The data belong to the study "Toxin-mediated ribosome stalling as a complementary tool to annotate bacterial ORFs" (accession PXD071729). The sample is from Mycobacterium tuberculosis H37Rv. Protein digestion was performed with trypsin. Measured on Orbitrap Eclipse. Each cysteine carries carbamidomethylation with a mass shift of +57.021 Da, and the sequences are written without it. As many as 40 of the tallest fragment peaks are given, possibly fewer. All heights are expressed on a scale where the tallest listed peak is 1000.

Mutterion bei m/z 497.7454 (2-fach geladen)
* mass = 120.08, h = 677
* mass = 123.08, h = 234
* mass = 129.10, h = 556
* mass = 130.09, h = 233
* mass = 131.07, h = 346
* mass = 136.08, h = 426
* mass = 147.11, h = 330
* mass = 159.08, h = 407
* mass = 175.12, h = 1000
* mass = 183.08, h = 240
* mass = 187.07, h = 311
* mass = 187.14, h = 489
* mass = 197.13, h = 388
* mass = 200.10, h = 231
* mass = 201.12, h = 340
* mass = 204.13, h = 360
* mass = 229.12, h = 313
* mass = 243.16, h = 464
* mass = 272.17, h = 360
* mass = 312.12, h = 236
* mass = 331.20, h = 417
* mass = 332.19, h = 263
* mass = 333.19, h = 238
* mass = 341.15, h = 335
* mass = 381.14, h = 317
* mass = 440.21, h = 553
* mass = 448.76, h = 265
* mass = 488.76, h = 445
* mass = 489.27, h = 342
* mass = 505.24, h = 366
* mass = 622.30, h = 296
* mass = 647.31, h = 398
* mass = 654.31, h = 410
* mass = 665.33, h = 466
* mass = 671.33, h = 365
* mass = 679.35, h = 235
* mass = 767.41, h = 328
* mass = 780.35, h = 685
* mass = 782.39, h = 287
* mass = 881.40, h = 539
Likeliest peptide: LTDFGEANK - 99%
Modified residues: none
Elemental formula: C43H67N11O16
Theoretical neutral mass: 993.4767 Da
Explained intensity: 32%
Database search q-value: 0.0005
Organism: Mycobacterium tuberculosis
Peak annotations: 147.11 = y1 | 332.19 = y3 | 665.33 = y6 | 780.35 = y7 | 881.40 = y8 | 129.10 = y1-H2O | 130.09 = y1-NH3 | 647.31 = y6-H2O | 197.13 = b2-H2O | 187.14 = a2 | 120.08 = imm. F